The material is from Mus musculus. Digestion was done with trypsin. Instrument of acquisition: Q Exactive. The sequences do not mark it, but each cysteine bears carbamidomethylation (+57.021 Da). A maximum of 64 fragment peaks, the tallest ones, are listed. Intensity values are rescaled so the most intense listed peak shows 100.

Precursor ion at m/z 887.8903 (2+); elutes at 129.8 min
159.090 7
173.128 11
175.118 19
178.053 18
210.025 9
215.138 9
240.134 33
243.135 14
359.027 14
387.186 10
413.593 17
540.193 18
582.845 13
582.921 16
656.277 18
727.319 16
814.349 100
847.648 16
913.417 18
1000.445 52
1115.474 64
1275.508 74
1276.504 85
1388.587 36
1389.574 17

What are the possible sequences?
1. GSLELCDSVSASSFCR: confident

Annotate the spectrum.
y1 at 175.12; internal LE-CO at 215.14; b3-H2O at 240.13; internal LE at 243.14; b4 at 387.19; y5 at 656.28; y6 at 727.32; y7 at 814.35; y8 at 913.42; y9 at 1000.45; y10 at 1115.47; y11 at 1275.51; y11 13C at 1276.50; y12 at 1388.59